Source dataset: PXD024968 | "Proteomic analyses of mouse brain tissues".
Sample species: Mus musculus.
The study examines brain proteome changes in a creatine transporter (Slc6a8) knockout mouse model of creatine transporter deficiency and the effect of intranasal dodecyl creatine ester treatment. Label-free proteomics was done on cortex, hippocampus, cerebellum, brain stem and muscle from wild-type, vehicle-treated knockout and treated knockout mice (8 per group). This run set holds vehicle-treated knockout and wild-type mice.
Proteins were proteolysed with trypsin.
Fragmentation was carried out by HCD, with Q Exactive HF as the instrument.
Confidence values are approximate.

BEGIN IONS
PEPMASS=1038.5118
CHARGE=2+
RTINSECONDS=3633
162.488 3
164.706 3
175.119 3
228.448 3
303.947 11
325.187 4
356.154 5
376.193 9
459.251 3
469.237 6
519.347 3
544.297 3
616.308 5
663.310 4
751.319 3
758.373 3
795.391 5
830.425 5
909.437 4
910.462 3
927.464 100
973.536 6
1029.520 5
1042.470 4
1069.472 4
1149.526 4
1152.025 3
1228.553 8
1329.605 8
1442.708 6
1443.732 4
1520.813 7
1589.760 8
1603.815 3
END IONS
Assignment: TANSIFLTWDPPKNDGGSR - strong, 90%
Calculated mass: 2075.0072 Da | Precursor mass error: +0.9 ppm | Backbone bonds with an ion: 8 of 18 | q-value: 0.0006 | Source protein: Titin (Ttn, A2ASS6) | Protein positions: 15389-15407 | Organism: Mus musculus | Neutral mass: 2075.009 Da | Order not shown by the fragments: T1-I5, W9-D10, P12-D15, G16-S18
Matched peaks: 175.12 (y(1)), 376.19 (y(4)), 830.43 (y(8)), 927.46 (y(9)), 1228.55 (y(11)), 1329.61 (y(12)), 1442.71 (y(13)), 1589.76 (y(14)), 795.39 (y(14)++), 909.44 (y(9)-H2O), 356.15 (b(4)-H2O), 469.24 (b(5)-H2O), 616.31 (b(6)-H2O), 1029.52 (prec-H2O++)